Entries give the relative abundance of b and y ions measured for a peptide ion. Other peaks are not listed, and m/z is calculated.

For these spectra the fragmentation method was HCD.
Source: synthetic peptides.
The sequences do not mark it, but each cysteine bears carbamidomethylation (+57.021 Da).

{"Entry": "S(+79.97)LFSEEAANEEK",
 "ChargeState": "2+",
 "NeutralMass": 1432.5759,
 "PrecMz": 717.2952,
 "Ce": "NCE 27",
 "mz_values": [147.113, 276.155, 281.090, 428.158, 519.241, 577.254, 590.278, 661.315, 790.358, 919.400, 1006.432, 1153.501],
 "intensity_values": [10, 5, 12, 26, 10, 12, 14, 26, 28, 27, 100, 26],
 "ann": ["y(1)", "y(2)", "b(2)", "b(3)", "y(4)", "y(10)^2", "y(5)", "y(6)", "y(7)", "y(8)", "y(9)", "y(10)"]}

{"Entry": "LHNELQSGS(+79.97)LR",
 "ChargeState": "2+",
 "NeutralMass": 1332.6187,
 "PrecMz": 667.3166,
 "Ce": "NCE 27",
 "mz_values": [175.119, 251.150, 288.203, 365.193, 455.201, 494.236, 512.223, 599.255, 607.320, 610.775, 727.313, 735.378, 822.410, 840.398, 969.440, 1083.483],
 "intensity_values": [7, 100, 17, 16, 1, 22, 2, 11, 18, 33, 3, 14, 4, 13, 11, 54],
 "ann": ["y(1)", "b(2)", "y(2)", "b(3)", "y(3)", "b(4)", "y(4)", "y(5)", "b(5)", "y(10)^2", "y(6)", "b(6)", "b(7)", "y(7)", "y(8)", "y(9)"]}

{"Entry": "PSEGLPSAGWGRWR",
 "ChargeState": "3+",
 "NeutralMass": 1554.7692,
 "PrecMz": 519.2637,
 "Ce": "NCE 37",
 "mz_values": [175.119, 185.092, 314.135, 361.198, 371.156, 380.704, 409.214, 444.733, 484.240, 488.249, 536.775, 574.321, 593.317, 621.828, 686.349, 729.865, 760.400, 817.422, 888.459, 975.491, 1072.544],
 "intensity_values": [17, 25, 3, 7, 8, 1, 3, 5, 3, 6, 100, 3, 8, 45, 28, 71, 1, 4, 2, 4, 14],
 "ann": ["y(1)", "b(2)", "b(3)", "y(2)", "b(4)", "y(5)^2", "y(6)^2", "y(7)^2", "b(5)", "y(8)^2", "y(9)^2", "y(4)", "y(10)^2", "y(11)^2", "y(12)^2", "y(13)^2", "y(5)", "y(6)", "y(7)", "y(8)", "y(9)"]}

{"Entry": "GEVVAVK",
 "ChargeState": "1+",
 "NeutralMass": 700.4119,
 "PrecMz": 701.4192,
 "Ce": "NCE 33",
 "mz_values": [147.113, 187.071, 246.181, 286.140, 317.218, 385.208, 416.287, 456.245, 515.355, 555.314],
 "intensity_values": [24, 27, 30, 100, 46, 38, 26, 72, 11, 13],
 "ann": ["y(1)", "b(2)", "y(2)", "b(3)", "y(3)", "b(4)", "y(4)", "b(5)", "y(5)", "b(6)"]}

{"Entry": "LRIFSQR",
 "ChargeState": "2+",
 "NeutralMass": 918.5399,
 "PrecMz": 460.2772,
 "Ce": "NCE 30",
 "mz_values": [175.119, 270.192, 303.178, 383.277, 390.210, 403.735, 530.345, 537.278, 617.377, 650.362, 745.436],
 "intensity_values": [87, 23, 26, 7, 18, 19, 24, 43, 23, 100, 34],
 "ann": ["y(1)", "b(2)", "y(2)", "b(3)", "y(3)", "y(6)^2", "b(4)", "y(4)", "b(5)", "y(5)", "b(6)"]}

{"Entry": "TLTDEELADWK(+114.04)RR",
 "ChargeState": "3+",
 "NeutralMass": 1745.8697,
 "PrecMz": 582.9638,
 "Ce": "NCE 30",
 "mz_values": [215.139, 380.222, 529.796, 594.318, 658.839, 716.352, 759.437, 766.876, 823.418],
 "intensity_values": [9, 8, 4, 5, 15, 16, 2, 100, 5],
 "ann": ["b(2)", "y(4)^2", "y(7)^2", "y(8)^2", "y(9)^2", "y(10)^2", "y(4)", "y(11)^2", "y(12)^2"]}

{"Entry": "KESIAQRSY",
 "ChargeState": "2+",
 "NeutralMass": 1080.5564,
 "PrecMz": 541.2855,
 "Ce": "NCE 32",
 "mz_values": [182.081, 258.145, 269.113, 345.177, 407.233, 425.214, 450.749, 458.261, 553.273, 624.310, 657.357, 737.394, 824.426, 953.469],
 "intensity_values": [2, 10, 2, 5, 3, 5, 2, 3, 13, 44, 1, 17, 100, 69],
 "ann": ["y(1)", "b(2)", "y(2)", "b(3)", "b(7)^2", "y(3)", "b(8)^2", "b(4)", "y(4)", "y(5)", "b(6)", "y(6)", "y(7)", "y(8)"]}

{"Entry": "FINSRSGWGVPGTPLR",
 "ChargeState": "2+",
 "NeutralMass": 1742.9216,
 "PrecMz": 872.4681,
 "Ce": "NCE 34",
 "mz_values": [175.119, 261.160, 375.203, 385.256, 543.325, 601.309, 618.336, 640.378, 685.370, 705.368, 739.446, 742.392, 796.468, 982.547, 1005.490, 1039.568, 1104.558, 1126.600, 1359.680, 1569.817],
 "intensity_values": [100, 23, 11, 20, 8, 7, 20, 87, 10, 7, 10, 7, 30, 8, 19, 25, 48, 47, 19, 10],
 "ann": ["y(1)", "b(2)", "b(3)", "y(3)", "y(5)", "b(11)^2", "b(5)", "y(6)", "y(13)^2", "b(6)", "y(7)", "y(14)^2", "y(8)", "y(9)", "b(9)", "y(10)", "b(10)", "y(11)", "b(13)", "b(15)"]}